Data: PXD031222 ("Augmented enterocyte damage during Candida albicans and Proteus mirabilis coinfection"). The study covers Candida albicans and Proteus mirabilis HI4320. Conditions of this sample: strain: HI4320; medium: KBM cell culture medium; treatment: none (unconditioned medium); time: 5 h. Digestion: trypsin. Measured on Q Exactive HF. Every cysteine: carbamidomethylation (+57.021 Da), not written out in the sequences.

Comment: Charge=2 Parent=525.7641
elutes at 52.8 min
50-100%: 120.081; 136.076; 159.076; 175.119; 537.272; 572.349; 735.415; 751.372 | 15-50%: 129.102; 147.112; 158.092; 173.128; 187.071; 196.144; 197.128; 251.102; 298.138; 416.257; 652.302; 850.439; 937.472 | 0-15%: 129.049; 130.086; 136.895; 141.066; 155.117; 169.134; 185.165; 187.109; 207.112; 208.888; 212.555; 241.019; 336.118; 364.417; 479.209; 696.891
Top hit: DAIVDSFQR 99%
Mods: none
Elemental formula: C45H71N13O16
Theoretical neutral mass: 1049.5142 Da
Source protein: Ribosomal RNA large subunit methyltransferase K/L (rlmL, B4EVC6)
Precursor neutral mass: 1049.514 Da
Residues whose order the peaks leave open: D1-A2, S6-Q8
Ion assignments:
m/z 175.12: y_1
m/z 537.27: y_4
m/z 652.30: y_5
m/z 751.37: y_6
m/z 187.07: b_2
m/z 158.09: y_1-NH3
m/z 159.08: a_2
m/z 120.08: immonium F
Probable co-eluting peptide: LSDYGVQLR [z=2] - b_4 479.21, y_5 572.35, y_6 735.42, y_7 850.44, y_8 937.47